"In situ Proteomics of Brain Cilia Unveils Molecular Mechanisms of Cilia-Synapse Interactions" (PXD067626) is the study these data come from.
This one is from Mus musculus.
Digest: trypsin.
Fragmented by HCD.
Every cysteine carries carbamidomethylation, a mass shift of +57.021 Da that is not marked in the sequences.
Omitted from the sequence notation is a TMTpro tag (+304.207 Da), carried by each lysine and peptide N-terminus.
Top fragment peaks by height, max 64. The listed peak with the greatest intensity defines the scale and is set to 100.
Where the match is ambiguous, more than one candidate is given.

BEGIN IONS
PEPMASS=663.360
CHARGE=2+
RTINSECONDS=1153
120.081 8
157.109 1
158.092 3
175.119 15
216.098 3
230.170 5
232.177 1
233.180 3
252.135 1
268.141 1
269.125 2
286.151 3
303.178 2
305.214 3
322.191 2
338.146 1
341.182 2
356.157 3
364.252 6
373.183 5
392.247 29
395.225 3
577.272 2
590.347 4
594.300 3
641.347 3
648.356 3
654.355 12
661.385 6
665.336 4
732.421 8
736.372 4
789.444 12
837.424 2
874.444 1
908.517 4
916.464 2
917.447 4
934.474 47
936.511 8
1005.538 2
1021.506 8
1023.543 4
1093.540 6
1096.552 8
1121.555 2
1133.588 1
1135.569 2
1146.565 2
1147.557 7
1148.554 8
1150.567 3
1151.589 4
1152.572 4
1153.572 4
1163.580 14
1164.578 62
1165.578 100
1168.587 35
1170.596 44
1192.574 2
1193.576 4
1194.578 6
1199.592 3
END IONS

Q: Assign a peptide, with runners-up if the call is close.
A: SPTAAGFSQR
Match confidence: 99%
Close rivals: none found

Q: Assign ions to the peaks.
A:
* 175.119 = y1 +R
* 303.178 = y2 +Q
* 594.300 = y5 +GFS
* 665.336 = y6 +A
* 736.372 = y7 +A
* 837.424 = y8 +T
* 934.474 = y9 +P
* 392.247 = b1 +S
* 590.347 = b3 +PT
* 661.385 = b4 +A
* 732.421 = b5 +A
* 789.444 = b6 +G
* 936.511 = b7 +F
* 1023.543 = b8 +S
* 157.109 = y1-H2O
* 158.092 = y1-NH3
* 286.151 = y2-NH3
* 373.183 = y3-NH3
* 577.272 = y5-NH3
* 916.464 = y9-H2O
* 917.447 = y9-NH3
* 1005.538 = b8-H2O
* 1133.588 = b9-H2O
* 364.252 = a1
* 908.517 = a7
* 654.355 = p-H2O++
* 341.182 = internal PTAA
* 120.081 = immonium F
* 305.214 = tag ion

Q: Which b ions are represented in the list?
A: b1, b3, b4, b5, b6, b7 and b8.

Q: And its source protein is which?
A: C-Jun-amino-terminal kinase-interacting protein 3 (Mapk8ip3, Q9ESN9), residues 603 to 612.